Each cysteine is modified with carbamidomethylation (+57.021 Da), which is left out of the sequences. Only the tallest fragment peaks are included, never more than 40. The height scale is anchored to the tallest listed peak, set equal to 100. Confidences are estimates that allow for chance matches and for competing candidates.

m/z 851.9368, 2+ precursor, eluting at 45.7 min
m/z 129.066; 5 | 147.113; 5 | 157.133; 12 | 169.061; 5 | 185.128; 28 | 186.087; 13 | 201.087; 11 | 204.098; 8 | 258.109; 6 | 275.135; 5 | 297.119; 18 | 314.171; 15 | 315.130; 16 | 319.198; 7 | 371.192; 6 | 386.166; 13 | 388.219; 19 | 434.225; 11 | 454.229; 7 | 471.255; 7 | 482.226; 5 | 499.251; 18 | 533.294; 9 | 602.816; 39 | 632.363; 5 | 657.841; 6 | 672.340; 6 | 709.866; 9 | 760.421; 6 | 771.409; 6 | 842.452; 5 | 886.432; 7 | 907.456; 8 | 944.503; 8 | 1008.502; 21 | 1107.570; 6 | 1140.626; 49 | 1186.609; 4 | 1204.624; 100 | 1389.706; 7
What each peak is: 1204.624 = y11+, 1140.626 = y11-CH4SO+, 602.816 = y11++, 185.128 = b2+, 1008.502 = y9+, 499.251 = b5+, 297.119 = internal EGQ-H2O, 315.130 = internal EGQ, 314.171 = b3+, 186.087 = internal GQ, 386.166 = internal AEGQ, 157.133 = a2+, 434.225 = y4+, 201.087 = internal AE, 533.294 = y5+, 907.456 = y8+, 944.503 = y9-CH4SO+, 1389.706 = y13+, 471.255 = a5+, 454.229 = y8++, 319.198 = y3+, 371.192 = b4+, 657.841 = y12-H2O++, 760.421 = y7+, 258.109 = internal AEG, 672.340 = internal PVTM(+15.99)QV, 1107.570 = y10+, 147.113 = y1+, 632.363 = y6+, 482.226 = b5-NH3+, 1186.609 = y11-H2O+
Shortlist:
- LAEGQPVTM(+15.99)QVVDTAK - 0.99
PTMs: oxidation on M9
Chemical formula: C72H123N19O26S
Calculated monoisotopic mass: 1701.8607 Da
Matched intensity: 87%
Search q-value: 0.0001

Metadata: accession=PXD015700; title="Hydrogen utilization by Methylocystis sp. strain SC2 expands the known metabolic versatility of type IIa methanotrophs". The specimen is from Methylocystis hydrogenophila. Experimental condition: strain: SC2; material: cells. The protease here was trypsin. Note that the instrument was Q Exactive.